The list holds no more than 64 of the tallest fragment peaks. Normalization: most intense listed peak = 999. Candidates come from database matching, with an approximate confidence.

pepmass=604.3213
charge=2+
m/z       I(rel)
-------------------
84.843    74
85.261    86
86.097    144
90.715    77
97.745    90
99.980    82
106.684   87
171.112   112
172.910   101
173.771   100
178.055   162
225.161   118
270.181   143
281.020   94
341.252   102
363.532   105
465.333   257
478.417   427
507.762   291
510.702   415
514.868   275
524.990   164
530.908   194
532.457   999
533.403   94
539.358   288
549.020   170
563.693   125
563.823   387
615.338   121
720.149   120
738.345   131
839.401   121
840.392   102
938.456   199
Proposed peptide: IGVVTSNKM[Oxidation]DK - 90%
Mods: oxidation on M9
Chemical formula: C50H90N14O18S
Error: +0.2 ppm
Explained intensity: 13%
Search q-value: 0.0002
Protein: Small ribosomal subunit protein uS17 (rpsQ, A0A1M5L8M4)
Residues: 12-22
Measured neutral mass: 1206.628 Da
Order not fixed by the main ion series: I1-G2, S6-K11
Marked peaks: Imm-L/I 86.097, b2 171.112, b3 270.181, y6 738.345, y7 839.401, y8 938.456

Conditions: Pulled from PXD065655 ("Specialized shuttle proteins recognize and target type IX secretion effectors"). In terms of species, the sample is from Flavobacterium johnsoniae. Experimental condition: strain: CJ1827 (streptomycin-resistant derivative of ATCC 17061); material: cell lysate; medium: Casitone Yeast Extract (CYE); extract: anti-GFP co-immunoprecipitation after DSSO cross-linking. Peptides were generated by digestion with trypsin. Source instrument: Q Exactive Plus. Processing: isotope clusters collapsed and converted to charge 1; other peaks left as measured.